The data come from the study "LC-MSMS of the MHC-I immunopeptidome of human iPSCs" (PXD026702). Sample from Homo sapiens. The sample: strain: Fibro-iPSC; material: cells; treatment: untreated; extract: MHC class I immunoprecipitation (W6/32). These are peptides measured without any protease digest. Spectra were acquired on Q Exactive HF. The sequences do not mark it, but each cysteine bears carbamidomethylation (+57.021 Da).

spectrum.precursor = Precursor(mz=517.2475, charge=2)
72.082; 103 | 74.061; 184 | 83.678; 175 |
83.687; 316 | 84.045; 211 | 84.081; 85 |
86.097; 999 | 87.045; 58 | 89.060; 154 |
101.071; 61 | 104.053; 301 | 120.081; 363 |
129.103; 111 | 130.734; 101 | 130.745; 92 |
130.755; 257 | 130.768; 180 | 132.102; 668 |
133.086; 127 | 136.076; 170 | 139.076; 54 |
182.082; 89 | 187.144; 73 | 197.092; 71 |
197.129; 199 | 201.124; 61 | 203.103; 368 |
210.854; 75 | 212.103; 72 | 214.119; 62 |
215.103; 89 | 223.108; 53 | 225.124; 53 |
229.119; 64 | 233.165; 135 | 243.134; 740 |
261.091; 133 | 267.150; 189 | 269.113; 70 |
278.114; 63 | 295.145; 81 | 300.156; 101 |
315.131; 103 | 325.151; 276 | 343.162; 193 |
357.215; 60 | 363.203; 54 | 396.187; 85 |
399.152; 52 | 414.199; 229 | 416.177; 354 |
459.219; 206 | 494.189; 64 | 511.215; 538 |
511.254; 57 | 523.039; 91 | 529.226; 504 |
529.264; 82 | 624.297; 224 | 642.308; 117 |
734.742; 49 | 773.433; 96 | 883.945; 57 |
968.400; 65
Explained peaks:
132.10  y1+
215.10  b2+
343.16  b3+
414.20  b4+
529.23  b5+
642.31  b6+
243.13  y2-H2O+
197.09  b2-H2O+
325.15  b3-H2O+
396.19  b4-H2O+
511.22  b5-H2O+
624.30  b6-H2O+
201.12  int(DL-CO)
229.12  int(DL)
261.09  int(ME)
300.16  int(ADL)
315.13  int(QAD)
416.18  int(TQAD)
74.06  imm T
84.05  imm E-H2O
86.10  imm L/I
101.07  imm Q
104.05  imm M
What it could be:
- (+42.01)-ATQADLMEL (confident, 99%)
Modifications: acetylation on the N-terminus; Calculated monoisotopic mass: 1032.4798 Da; Mass error: +0.7 ppm; Backbone bonds with an ion: 6 of 8; Protein match: Catenin beta-1 (CTNNB1, P35222); Taxon: Homo sapiens